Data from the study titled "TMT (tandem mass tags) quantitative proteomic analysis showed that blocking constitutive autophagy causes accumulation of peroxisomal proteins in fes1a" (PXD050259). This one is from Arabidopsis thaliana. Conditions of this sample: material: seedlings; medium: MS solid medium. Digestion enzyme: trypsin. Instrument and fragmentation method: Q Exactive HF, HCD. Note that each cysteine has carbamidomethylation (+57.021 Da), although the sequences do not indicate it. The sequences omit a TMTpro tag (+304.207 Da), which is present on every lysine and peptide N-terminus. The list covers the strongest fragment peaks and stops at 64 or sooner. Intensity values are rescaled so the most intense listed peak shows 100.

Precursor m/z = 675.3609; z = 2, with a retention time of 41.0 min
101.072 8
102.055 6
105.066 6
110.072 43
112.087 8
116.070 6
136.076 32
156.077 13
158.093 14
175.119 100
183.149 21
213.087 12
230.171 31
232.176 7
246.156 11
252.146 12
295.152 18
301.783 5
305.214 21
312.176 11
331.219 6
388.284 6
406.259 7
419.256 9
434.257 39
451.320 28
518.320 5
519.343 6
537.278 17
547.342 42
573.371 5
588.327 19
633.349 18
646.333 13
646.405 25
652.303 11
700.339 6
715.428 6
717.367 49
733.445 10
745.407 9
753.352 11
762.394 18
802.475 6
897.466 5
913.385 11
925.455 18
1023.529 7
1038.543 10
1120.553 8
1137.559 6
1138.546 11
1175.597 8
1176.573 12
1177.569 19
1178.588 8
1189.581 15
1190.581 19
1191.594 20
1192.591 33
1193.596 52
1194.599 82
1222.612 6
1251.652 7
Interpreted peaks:
m/z 175.119: y1 +R
m/z 312.176: y2 +H
m/z 588.327: y4 +YI
m/z 717.367: y5 +E
m/z 419.256: b1 +N
m/z 518.320: b2 +V
m/z 633.349: b3 +D
m/z 762.394: b4 +E
m/z 925.455: b5 +Y
m/z 1038.543: b6 +I
m/z 1175.597: b7 +H
m/z 158.093: y1-NH3
m/z 295.152: y2-NH3
m/z 700.339: y5-NH3
m/z 897.466: a5
m/z 102.055: imm. E
m/z 110.072: imm. H
m/z 112.087: imm. R-NH3
m/z 136.076: imm. Y
m/z 305.214: intact tag
Proposed peptides:
* NVDEYIHR (confidence 0.99)
Mods: only the fixed ones
Elemental formula: C53[13C]7H93N15[15N]2O18
Share of listed intensity explained: 38%
Bond coverage: 7 of 7
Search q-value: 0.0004
Neutral mass: 1348.707 Da
Residues the ladder does not order: none